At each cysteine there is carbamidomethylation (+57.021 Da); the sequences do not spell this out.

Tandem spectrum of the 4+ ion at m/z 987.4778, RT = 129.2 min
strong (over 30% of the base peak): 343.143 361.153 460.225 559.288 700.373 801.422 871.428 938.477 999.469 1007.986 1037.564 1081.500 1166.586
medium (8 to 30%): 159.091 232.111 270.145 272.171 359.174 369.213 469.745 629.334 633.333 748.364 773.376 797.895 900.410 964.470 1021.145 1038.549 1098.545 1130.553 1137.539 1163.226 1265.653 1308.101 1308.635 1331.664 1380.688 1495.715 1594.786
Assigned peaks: 272.17 y2 +PR; 629.33 y5 +QTQ; 700.37 y6 +A; 801.42 y7 +T; 938.48 y8 +H; 469.75 y8++; 1037.56 y9 +V; 1166.59 y10 +E; 1265.65 y11 +V; 633.33 y11++; 1380.69 y12 +D; 1495.72 y13 +D; 748.36 y13++; 1594.79 y14 +V; 797.90 y14++; 871.43 y15++ +F; 964.47 y16++ +W; 1007.99 y17++ +S; 361.15 b3 +VTC; 460.23 b4 +V; 559.29 b5 +V; 773.38 b7 +VD; 1331.66 b12; 999.47 y17-NH3++; 343.14 b3-H2O; 359.17 int CVV; 159.09 imm. W
Proposed sequence: VTCVVVDISKDDPEVQFSWFVDDVEVHTAQTQPR via the M+1 peak [0.45]; VTCVVVDISKDDPEVQ(+0.98)FSWFVDDVEVHTAQTQPR [0.40]; something unlisted [0.15]
Either deamidation, or the instrument picked a heavier isotope.
Observed mass: 3945.882 Da (M+1 peak)

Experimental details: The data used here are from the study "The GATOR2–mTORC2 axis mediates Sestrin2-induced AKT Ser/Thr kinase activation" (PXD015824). The sample material stems from Homo sapiens. Recorded for this sample: strain: HepG2; material: cell lysate; extract: anti-Flag pull-down; time: 24 h after adenovirus. The protease here was trypsin. Instrument: Orbitrap Fusion; fragmentation: HCD.